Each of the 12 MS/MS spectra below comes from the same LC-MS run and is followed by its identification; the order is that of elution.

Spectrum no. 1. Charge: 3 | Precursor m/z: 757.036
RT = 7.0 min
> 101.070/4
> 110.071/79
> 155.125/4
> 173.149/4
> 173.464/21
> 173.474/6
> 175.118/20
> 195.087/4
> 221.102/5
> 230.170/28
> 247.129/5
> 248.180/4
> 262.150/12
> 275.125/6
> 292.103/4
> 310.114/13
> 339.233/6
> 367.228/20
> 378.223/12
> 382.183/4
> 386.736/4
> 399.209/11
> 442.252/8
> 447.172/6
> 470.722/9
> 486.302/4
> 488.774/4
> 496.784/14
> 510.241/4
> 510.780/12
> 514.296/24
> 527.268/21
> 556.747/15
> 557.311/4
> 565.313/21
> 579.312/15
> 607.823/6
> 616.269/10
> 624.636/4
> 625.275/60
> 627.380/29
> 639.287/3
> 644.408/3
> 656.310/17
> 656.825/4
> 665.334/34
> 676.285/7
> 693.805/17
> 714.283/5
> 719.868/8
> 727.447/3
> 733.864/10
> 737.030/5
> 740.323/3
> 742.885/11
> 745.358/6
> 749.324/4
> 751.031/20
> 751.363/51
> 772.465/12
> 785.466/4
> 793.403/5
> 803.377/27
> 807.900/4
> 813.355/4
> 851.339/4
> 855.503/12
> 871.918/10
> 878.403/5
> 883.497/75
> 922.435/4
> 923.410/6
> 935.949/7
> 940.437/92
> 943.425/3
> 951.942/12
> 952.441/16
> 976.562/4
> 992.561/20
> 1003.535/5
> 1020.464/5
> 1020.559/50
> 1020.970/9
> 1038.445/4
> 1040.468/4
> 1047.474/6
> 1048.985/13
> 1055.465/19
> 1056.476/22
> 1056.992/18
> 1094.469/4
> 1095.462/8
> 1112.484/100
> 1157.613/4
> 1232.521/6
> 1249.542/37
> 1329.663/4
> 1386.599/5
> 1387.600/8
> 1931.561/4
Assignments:
mz,ion
101.070,Q immonium
110.071,H immonium
175.118,y1
195.087,int. HG
230.170,intact tag
247.129,int. HH-CO
262.150,y2
275.125,int. HH
310.114,int. HGD
339.233,a1
367.228,b1
378.223,b4^2+
382.183,y3-NH3
399.209,y3
442.252,b5^2+
447.172,int. HHGD
470.722,y7^2+
486.302,a2
510.241,y4-NH3
510.780,b6^2+
514.296,b2
527.268,y4
556.747,y9^2+
579.312,b7^2+
607.823,b8^2+
616.269,y10-H2O^2+
625.275,y10^2+
627.380,b3
639.287,y5-NH3
656.310,y5
656.825,b9-NH3^2+
665.334,b9^2+
693.805,y11^2+
733.864,b10^2+
749.324,y12-NH3^2+
751.031,parent-H2O^3+
751.363,parent-NH3^3+
803.377,y6
813.355,y13-NH3^2+
855.503,a5
871.918,b12^2+
878.403,y14^2+
883.497,b5
922.435,y7-H2O
923.410,y7-NH3
935.949,b13^2+
940.437,y7
943.425,y15-NH3^2+
951.942,y15^2+
952.441,y15^2+ iso1
992.561,a6
1003.535,b6-NH3
1020.559,b6
1038.445,y8-NH3
1055.465,y8
1056.476,y8 iso1
1094.469,y9-H2O
1095.462,y9-NH3
1112.484,y9
1157.613,b7
1232.521,y10-NH3
1249.542,y10
1329.663,b9
1386.599,y11
1387.600,y11 iso1
First choice: [TMT6plex]-HFLQQHHGDHFEQHSR
Est. probability: 99%
Bond coverage: 15 of 15; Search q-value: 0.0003; Order taken from the database: none

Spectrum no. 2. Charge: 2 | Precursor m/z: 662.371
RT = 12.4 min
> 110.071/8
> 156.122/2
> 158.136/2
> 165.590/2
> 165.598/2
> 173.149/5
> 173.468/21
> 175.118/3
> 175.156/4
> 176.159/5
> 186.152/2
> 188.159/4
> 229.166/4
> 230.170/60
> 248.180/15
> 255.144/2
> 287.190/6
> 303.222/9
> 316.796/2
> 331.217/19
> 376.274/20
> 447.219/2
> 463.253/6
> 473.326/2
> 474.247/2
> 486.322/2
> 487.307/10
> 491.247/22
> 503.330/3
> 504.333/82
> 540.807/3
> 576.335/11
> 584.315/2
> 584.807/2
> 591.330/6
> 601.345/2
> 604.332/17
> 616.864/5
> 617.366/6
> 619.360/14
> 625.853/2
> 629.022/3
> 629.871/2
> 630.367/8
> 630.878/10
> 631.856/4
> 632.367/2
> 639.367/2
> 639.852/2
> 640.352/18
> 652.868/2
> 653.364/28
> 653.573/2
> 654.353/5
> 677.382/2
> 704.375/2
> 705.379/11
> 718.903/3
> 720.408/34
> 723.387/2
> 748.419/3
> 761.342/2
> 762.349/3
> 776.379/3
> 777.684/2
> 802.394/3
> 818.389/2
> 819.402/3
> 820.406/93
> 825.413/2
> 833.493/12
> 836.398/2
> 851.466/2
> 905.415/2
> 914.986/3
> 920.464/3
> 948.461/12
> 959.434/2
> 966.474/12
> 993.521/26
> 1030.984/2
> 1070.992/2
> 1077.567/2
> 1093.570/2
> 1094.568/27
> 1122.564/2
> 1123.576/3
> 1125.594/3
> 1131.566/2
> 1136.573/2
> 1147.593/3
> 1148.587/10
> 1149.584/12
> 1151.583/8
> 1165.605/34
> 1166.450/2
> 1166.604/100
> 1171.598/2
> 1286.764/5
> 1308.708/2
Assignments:
mz,ion
230.170,intact tag
303.222,a1
331.217,b1
376.274,y1
463.253,a2
486.322,y2-H2O
487.307,y2-NH3
491.247,b2
504.333,y2
576.335,a3
601.345,y3-H2O
604.332,b3
619.360,y3
653.364,parent-H2O^2+
677.382,a4
705.379,b4
720.408,y4
802.394,b5-H2O
820.406,b5
833.493,y5
920.464,a6
948.461,b6
993.521,y6
First choice: [TMT6plex]-TC[Carbamidomethyl]ITDQK[TMT6plex]
Est. probability: 99%
Bond coverage: 6 of 6; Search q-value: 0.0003; Order taken from the database: none

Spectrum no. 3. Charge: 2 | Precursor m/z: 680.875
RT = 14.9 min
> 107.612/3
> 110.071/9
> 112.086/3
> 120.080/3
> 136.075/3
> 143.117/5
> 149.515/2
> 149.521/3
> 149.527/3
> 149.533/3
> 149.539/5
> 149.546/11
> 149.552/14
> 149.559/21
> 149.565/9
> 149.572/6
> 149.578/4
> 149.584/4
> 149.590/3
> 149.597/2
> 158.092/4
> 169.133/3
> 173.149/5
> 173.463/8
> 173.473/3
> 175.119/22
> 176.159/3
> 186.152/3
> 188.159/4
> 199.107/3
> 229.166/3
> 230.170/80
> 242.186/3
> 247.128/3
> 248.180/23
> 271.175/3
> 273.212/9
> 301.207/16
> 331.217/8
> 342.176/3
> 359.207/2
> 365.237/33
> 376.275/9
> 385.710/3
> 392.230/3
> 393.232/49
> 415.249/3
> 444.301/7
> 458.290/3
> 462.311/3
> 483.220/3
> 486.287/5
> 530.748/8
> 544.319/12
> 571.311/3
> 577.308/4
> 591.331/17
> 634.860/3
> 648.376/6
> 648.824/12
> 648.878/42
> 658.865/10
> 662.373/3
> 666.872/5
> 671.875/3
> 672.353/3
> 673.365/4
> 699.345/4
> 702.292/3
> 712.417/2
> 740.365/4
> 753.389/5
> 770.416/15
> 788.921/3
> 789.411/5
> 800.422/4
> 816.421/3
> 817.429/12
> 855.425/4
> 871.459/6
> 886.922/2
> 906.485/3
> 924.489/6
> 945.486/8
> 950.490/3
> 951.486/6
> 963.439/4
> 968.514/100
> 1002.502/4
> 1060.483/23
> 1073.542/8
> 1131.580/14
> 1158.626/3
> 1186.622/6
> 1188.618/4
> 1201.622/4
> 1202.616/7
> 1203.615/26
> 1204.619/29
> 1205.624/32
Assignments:
mz,ion
112.086,R-NH3 immonium
136.075,Y immonium
158.092,y1-NH3
175.119,y1
230.170,intact tag
271.175,y2-NH3
365.237,a1
385.710,y6^2+
393.232,b1
483.220,int. PEQQ
544.319,y4
591.331,b3
671.875,parent-H2O^2+
672.353,parent-NH3^2+
673.365,y5
753.389,y6-NH3
770.416,y6
817.429,b5
871.459,y7
945.486,b6
951.486,y8-NH3
968.514,y8
1073.542,b7
1158.626,a8
1186.622,b8
First choice: [TMT6plex]-YPTPEQQLR
Est. probability: 99%
Bond coverage: 8 of 8; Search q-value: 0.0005; Order taken from the database: none

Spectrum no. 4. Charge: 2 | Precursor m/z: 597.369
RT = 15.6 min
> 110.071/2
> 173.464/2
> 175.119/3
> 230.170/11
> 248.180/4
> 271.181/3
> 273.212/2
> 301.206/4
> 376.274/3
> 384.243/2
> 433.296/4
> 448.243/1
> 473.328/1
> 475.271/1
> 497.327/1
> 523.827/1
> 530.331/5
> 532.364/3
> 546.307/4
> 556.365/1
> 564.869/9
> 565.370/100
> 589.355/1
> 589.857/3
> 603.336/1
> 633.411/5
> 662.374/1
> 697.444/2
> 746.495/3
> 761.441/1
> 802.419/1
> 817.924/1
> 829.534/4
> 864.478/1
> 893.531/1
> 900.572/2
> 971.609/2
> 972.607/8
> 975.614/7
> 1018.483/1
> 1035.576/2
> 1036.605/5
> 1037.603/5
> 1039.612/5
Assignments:
mz,ion
230.170,intact tag
273.212,a1
301.206,b1
376.274,y1
384.243,b2-CH4SO
433.296,y2
448.243,b2
497.327,b3-CH4SO
532.364,y3
565.370,parent-CH4SO^2+
633.411,y4
662.374,b4
697.444,b5-CH4SO
746.495,y5
761.441,b5
829.534,y6-CH4SO
893.531,y6
First choice: [TMT6plex]-AM[Oxidation]LTVGK[TMT6plex]
Est. probability: 90%
Bond coverage: 6 of 6; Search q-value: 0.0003; Order taken from the database: none

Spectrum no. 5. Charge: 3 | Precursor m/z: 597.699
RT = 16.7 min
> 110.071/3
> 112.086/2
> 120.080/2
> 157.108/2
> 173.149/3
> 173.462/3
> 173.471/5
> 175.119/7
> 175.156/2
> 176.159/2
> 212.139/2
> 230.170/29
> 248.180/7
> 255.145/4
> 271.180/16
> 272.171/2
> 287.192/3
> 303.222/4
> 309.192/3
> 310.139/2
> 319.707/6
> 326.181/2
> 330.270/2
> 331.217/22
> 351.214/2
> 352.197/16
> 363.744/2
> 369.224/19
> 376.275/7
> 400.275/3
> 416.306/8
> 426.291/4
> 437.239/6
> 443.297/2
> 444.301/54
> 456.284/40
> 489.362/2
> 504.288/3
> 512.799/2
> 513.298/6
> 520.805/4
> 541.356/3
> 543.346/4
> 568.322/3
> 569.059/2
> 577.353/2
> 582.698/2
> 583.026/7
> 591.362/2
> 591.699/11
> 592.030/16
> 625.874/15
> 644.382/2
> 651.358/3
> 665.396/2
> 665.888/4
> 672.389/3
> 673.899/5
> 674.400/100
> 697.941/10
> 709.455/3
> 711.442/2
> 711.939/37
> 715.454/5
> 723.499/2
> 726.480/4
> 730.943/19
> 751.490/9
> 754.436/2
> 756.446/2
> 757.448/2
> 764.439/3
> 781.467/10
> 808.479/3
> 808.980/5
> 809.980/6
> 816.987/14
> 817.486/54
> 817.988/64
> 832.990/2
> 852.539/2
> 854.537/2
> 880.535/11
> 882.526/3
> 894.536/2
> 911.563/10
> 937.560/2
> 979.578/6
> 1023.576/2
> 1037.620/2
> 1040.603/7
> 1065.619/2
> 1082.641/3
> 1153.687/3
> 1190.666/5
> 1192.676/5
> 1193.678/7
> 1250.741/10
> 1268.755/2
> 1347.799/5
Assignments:
mz,ion
112.086,R-NH3 immonium
157.108,y1-H2O
175.119,y1
230.170,intact tag
255.145,y2-NH3
272.171,y2
303.222,a1
331.217,b1
351.214,y3-H2O
352.197,y3-NH3
363.744,y4^2+
369.224,y3
416.306,a2
426.291,b2-H2O
437.239,int. PPLE
444.301,b2
456.284,y6^2+
520.805,y7^2+
541.356,b3
543.346,int. GQK[TMT6plex]
577.353,y8^2+
591.699,parent-H2O^3+
592.030,parent-NH3^3+
625.874,y9^2+
665.396,y10-H2O^2+
665.888,y10-NH3^2+
672.389,int. EGQK[TMT6plex]
674.400,y10^2+
709.455,y4-NH3
711.939,b9^2+
723.499,a5
726.480,y4
730.943,y11^2+
751.490,b5
852.539,a6
854.537,y5
880.535,b6
882.526,int. PLEGQK[TMT6plex]
894.536,y6-NH3
911.563,y6
937.560,b7
1023.576,y7-NH3
1037.620,a8
1040.603,y7
1065.619,b8
1153.687,y8
1250.741,y9
1347.799,y10
First choice: [TMT6plex]-TLPPLEGQK[TMT6plex]PPR
Est. probability: 99%
Bond coverage: 11 of 11; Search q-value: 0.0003; Order taken from the database: none

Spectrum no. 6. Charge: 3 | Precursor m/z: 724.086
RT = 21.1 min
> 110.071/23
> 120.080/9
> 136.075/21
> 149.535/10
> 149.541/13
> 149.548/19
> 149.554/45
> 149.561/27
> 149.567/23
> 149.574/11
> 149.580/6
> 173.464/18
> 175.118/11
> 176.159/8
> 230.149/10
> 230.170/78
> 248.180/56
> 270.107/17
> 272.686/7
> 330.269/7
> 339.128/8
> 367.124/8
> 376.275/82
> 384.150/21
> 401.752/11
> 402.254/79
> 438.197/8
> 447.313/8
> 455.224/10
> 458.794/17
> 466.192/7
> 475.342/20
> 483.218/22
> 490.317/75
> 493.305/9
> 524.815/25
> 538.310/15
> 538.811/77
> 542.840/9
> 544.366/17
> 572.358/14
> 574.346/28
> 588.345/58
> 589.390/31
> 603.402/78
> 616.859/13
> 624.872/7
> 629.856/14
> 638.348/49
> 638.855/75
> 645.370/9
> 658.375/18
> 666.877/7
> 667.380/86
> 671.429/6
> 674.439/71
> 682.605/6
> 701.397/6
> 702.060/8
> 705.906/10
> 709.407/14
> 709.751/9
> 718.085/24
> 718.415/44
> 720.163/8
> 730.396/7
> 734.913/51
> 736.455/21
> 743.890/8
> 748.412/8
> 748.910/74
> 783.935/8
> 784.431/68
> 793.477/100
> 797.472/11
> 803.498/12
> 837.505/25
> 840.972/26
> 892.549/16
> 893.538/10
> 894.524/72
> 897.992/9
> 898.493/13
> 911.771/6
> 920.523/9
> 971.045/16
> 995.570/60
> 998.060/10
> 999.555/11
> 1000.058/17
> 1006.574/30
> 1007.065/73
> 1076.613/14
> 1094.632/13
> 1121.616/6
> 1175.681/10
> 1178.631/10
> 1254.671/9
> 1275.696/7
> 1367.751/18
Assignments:
mz,ion
136.075,Y immonium
230.170,intact tag
376.275,y1
402.254,b3^2+
458.794,b4^2+
490.317,y2
538.811,b5^2+
588.345,b6^2+
603.402,y3
658.375,b8-H2O^2+
667.380,b8^2+
674.439,y4
718.085,parent-H2O^3+
718.415,parent-NH3^3+
748.910,b9^2+
784.431,b10^2+
803.498,b3
837.505,y5
840.972,b11^2+
894.524,y6
897.992,b12^2+
898.493,b12^2+ iso1
920.523,y12^2+
995.570,y7
1076.613,b5
1094.632,y8
1175.681,b6
1254.671,y9
1367.751,y10
First choice: [TMT6plex]-TK[TMT6plex]DLC[Carbamidomethyl]VTGYALNK[TMT6plex]
Est. probability: 99%
Bond coverage: 11 of 12; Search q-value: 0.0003; Order taken from the database: K2-D3

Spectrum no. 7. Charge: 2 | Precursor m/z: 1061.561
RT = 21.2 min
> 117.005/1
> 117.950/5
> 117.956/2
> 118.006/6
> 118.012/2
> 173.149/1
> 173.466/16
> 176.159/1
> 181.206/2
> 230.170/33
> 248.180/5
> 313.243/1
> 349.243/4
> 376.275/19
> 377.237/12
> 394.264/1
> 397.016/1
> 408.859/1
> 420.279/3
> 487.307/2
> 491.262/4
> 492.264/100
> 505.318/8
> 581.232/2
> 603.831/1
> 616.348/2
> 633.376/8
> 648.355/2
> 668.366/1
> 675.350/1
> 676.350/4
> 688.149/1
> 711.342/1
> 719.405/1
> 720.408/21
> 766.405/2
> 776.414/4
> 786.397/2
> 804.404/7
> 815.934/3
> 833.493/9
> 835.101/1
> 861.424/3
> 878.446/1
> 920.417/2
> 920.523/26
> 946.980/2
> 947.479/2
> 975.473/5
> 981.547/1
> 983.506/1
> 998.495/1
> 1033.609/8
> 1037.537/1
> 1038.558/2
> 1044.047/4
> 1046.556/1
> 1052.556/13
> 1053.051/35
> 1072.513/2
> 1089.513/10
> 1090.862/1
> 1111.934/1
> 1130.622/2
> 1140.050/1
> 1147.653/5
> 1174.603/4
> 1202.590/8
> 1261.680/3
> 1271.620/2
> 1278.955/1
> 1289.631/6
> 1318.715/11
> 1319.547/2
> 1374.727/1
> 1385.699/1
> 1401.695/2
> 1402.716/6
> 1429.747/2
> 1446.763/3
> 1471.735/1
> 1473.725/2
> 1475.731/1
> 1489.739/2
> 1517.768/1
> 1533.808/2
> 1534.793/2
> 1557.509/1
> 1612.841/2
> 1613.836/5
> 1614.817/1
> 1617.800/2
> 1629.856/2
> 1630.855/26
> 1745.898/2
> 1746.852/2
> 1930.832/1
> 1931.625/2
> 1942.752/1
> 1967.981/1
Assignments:
mz,ion
230.170,intact tag
349.243,a1
376.275,y1
377.237,b1
487.307,y2-H2O
492.264,b2
505.318,y2
616.348,y3-NH3
633.376,y3
648.355,a4
676.350,b4
720.408,y4
776.414,a5
786.397,b5-H2O
804.404,b5
815.934,y13^2+
833.493,y5
861.424,b6
920.523,y6
947.479,a7
975.473,b7
1033.609,y7
1052.556,parent-H2O^2+
1053.051,parent-NH3^2+
1089.513,b8
1130.622,y8-NH3
1147.653,y8
1174.603,a9
1202.590,b9
1261.680,y9
1271.620,b10-H2O
1289.631,b10
1318.715,y10
1374.727,a11
1385.699,b11-NH3
1402.716,b11
1429.747,y11-NH3
1446.763,y11
1471.735,b12-H2O
1489.739,b12
1533.808,y12
1612.841,y13-H2O
1613.836,y13-NH3
1617.800,b13
1630.855,y13
1745.898,y14
1746.852,b14
First choice: [TMT6plex]-FDPSQGNNISLSQEK[TMT6plex]
Est. probability: 99%
Bond coverage: 14 of 14; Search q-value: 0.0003; Order taken from the database: none

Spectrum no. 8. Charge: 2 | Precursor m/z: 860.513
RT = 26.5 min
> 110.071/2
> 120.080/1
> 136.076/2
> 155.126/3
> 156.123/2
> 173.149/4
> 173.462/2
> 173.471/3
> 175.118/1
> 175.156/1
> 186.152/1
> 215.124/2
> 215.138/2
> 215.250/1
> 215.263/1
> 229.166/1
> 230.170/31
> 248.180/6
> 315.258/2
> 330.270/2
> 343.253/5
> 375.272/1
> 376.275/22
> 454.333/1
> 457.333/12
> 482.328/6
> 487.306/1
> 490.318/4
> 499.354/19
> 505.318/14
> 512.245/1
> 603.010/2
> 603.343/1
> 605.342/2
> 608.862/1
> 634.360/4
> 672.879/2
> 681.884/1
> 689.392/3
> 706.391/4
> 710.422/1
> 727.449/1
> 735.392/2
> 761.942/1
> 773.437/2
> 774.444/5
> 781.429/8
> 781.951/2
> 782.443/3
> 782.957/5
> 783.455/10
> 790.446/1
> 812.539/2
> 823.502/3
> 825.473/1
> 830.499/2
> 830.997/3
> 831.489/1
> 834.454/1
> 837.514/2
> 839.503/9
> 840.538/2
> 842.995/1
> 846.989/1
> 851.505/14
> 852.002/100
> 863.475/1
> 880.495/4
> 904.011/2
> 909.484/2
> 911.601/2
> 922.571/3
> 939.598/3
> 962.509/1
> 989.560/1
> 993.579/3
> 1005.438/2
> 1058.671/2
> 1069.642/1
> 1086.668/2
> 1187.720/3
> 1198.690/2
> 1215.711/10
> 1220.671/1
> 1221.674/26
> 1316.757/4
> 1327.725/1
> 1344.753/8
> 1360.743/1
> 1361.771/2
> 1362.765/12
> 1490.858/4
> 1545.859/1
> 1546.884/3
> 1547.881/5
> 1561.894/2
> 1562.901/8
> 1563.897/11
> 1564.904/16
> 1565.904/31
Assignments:
mz,ion
120.080,F immonium
230.170,intact tag
315.258,a1
343.253,b1
376.275,y1
482.328,b2-NH3
487.306,y2-H2O
499.354,b2
505.318,y2
634.360,y3
672.879,b9^2+
689.392,y9^2+
710.422,b4-NH3
727.449,b4
781.429,y4
812.539,a5
823.502,b5-NH3
840.538,b5
851.505,parent-H2O^2+
852.002,parent-NH3^2+
863.475,y5-NH3
880.495,y5
911.601,a6
922.571,b6-NH3
939.598,b6
993.579,y6
1058.671,a7
1069.642,b7-NH3
1086.668,b7
1187.720,a8
1198.690,b8-NH3
1215.711,b8
1221.674,y8
1316.757,a9
1327.725,b9-NH3
1344.753,b9
1360.743,y9-NH3
First choice: [TMT6plex]-LRPMLVFEEK[TMT6plex]
Est. probability: 99%
Bond coverage: 8 of 9; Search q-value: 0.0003; Order taken from the database: P3-M4

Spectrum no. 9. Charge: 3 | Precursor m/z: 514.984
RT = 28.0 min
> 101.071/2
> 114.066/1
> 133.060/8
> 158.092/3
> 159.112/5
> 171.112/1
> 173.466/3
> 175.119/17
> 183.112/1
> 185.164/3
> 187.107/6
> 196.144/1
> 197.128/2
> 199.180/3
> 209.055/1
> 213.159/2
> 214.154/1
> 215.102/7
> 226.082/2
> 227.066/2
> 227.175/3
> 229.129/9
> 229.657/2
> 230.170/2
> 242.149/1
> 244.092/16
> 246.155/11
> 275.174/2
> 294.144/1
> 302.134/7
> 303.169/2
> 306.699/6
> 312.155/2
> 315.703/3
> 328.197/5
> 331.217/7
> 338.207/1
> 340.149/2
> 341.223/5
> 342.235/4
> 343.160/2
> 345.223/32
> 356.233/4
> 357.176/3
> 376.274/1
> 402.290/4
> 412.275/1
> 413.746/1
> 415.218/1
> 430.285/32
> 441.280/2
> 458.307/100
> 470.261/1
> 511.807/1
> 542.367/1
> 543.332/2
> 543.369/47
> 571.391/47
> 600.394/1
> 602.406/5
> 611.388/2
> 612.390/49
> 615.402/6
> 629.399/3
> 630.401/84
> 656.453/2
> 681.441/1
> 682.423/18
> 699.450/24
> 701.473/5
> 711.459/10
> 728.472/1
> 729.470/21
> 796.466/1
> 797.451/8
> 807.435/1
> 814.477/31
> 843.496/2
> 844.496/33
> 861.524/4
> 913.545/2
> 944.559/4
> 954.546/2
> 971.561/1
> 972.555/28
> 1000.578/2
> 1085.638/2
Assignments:
mz,ion
101.071,Q immonium
158.092,y1-NH3
159.112,int. SV-CO
171.112,int. VA
175.119,y1
185.164,int. VL-CO
187.107,int. SV
199.180,int. II-CO
213.159,int. VL
214.154,int. QI-CO
215.102,int. VD
227.175,int. II
229.129,y2-NH3
229.657,y4^2+
230.170,intact tag
242.149,int. QI
244.092,int. DQ
246.155,y2
302.134,int. SVD
328.197,y3-NH3
331.217,b1
343.160,int. VDQ
345.223,y3
357.176,int. DQI
402.290,a2
412.275,b2-H2O
415.218,int. LSVD
430.285,b2
441.280,y4-NH3
458.307,y4
470.261,int. DQII
543.369,b3
571.391,y5
602.406,a4
612.390,b4-H2O
630.401,b4
682.423,y6-NH3
699.450,y6
701.473,a5
711.459,b5-H2O
729.470,b5
796.466,y7-H2O
797.451,y7-NH3
814.477,y7
844.496,b6
913.545,y8
944.559,a7
954.546,b7-H2O
972.555,b7
1000.578,y9
1085.638,b8
First choice: [TMT6plex]-TVLSVDQIIVAR
Est. probability: 99%
Bond coverage: 11 of 11; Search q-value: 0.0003; Order taken from the database: none

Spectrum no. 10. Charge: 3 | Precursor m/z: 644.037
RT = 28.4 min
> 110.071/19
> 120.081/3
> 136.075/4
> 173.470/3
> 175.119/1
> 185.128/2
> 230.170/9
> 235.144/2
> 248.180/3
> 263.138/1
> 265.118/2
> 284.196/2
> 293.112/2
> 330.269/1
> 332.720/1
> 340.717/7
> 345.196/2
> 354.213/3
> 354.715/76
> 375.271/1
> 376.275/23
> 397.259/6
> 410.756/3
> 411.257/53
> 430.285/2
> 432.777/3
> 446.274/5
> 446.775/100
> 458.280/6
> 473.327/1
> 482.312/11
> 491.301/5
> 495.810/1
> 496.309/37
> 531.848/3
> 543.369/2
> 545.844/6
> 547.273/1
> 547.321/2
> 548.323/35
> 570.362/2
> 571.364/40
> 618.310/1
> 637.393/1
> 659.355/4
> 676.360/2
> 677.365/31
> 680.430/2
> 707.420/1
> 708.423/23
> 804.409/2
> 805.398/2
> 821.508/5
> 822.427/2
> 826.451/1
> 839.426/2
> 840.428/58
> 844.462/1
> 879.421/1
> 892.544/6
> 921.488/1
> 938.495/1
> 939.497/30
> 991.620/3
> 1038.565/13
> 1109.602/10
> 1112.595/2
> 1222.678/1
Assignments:
mz,ion
110.071,H immonium
136.075,Y immonium
185.128,int. LA
230.170,intact tag
235.144,int. VY-CO
263.138,int. VY
265.118,int. YE-CO
284.196,int. LAV
293.112,int. YE
345.196,b1
354.715,b4^2+
376.275,y1
411.257,b5^2+
430.285,a2
446.775,b6^2+
458.280,b2
491.301,y2
496.309,b7^2+
543.369,a3
545.844,b8^2+
548.323,y3
571.364,b3
659.355,y4-H2O
677.365,y4
680.430,a4
708.423,b4
821.508,b5
840.428,y5
892.544,b6
921.488,y6-H2O
939.497,y6
991.620,b7
1038.565,y7
1109.602,y8
1222.678,y9
First choice: [TMT6plex]-DILHLAVVYEGDK[TMT6plex]
Est. probability: 99%
Bond coverage: 12 of 12; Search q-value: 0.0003; Order taken from the database: none

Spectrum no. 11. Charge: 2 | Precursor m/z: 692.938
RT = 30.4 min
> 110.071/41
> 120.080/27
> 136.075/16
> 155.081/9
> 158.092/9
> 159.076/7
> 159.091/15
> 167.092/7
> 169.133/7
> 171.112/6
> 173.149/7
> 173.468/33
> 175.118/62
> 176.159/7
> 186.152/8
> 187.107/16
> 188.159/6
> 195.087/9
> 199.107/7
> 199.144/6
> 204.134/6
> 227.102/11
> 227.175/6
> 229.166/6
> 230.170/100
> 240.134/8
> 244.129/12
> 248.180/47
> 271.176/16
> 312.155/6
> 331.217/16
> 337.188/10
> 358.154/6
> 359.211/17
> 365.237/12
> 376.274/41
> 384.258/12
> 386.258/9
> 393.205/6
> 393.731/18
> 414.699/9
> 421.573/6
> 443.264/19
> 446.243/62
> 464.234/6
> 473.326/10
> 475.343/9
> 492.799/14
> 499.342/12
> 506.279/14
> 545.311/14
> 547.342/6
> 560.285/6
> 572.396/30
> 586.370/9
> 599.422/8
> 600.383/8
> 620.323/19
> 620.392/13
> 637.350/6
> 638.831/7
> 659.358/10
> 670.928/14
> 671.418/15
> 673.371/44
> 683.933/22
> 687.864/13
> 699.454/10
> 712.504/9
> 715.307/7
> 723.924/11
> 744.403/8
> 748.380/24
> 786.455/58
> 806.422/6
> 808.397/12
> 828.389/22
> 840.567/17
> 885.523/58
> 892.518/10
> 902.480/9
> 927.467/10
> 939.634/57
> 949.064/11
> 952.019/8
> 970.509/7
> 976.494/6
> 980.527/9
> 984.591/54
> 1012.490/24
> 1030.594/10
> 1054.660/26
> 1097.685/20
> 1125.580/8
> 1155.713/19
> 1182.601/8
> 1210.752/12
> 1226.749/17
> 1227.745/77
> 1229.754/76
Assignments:
mz,ion
158.092,y1-NH3
175.118,y1
230.170,intact tag
271.176,y2-NH3
331.217,b1
384.258,y3-NH3
446.243,b2
545.311,b3
599.422,y5
673.371,b4
683.933,parent-H2O^2+
712.504,y6
786.455,b5
840.567,y7
885.523,b6
939.634,y8
984.591,b7
1054.660,y9
1097.685,b8
1210.752,b9
First choice: [TMT6plex]-TDVQLVVLLR
Est. probability: 99%
Bond coverage: 9 of 9; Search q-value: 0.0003; Order taken from the database: none

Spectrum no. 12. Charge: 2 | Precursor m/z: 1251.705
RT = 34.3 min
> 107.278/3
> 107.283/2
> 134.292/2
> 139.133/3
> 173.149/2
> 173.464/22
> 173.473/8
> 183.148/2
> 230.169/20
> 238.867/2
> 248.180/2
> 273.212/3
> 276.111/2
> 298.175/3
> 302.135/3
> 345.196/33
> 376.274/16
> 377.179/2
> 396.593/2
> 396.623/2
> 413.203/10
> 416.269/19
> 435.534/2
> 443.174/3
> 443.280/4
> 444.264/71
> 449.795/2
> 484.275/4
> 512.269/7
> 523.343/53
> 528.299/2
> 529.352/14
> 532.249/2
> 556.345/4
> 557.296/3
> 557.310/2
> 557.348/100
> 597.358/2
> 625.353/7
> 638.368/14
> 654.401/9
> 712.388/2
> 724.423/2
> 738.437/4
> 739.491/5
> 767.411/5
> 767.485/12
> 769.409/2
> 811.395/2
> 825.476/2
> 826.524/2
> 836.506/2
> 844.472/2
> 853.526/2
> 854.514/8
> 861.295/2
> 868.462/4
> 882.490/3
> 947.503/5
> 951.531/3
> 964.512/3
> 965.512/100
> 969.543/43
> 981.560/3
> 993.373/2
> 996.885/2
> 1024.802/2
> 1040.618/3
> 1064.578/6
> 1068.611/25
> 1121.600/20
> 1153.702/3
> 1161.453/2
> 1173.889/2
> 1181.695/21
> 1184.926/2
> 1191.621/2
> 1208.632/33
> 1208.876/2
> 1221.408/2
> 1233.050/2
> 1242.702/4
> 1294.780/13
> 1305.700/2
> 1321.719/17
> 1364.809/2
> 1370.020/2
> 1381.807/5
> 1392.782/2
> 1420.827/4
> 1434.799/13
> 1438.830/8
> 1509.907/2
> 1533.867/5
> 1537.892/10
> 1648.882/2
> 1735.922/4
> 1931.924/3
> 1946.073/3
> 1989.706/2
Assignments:
mz,ion
230.169,intact tag
298.175,int. PLS
302.135,int. SDV
345.196,b1
376.274,y1
413.203,int. PLSD
416.269,a2
443.174,int. PTED
444.264,b2
512.269,int. PLSDV
523.343,y2
529.352,a3
557.348,b3
625.353,int. PLSDVI
638.368,y3
654.401,b4
739.491,a5
767.411,y4
767.485,b5
826.524,a6
836.506,b6-H2O
854.514,b6
868.462,y5
947.503,y6-H2O
951.531,b7-H2O
965.512,y6
969.543,b7
1040.618,a8
1064.578,y7
1068.611,b8
1121.600,y8
1153.702,a9
1181.695,b9
1208.632,y9
1242.702,parent-H2O^2+
1294.780,b10
1321.719,y10
1381.807,b11
1420.827,b12-H2O
1434.799,y11
1438.830,b12
1509.907,a13
1533.867,y12
1537.892,b13
1648.882,y13
1735.922,y14
1946.073,y16
First choice: [TMT6plex]-DVLPLSDVIISGVPTEDFK[TMT6plex]
Est. probability: 99%
Bond coverage: 18 of 18; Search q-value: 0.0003; Order taken from the database: none

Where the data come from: Organism of origin: Thermochaetoides thermophila. The sample: strain: CGMCC 3.17990; material: mycelium; medium: CCM medium; time: 3 days growth; temperature: 30, 50 and 55 °C mixed in one TMT set; fraction: 1. Proteolytic enzyme: trypsin. Acquisition details: instrument Q Exactive Plus, fragmentation HCD.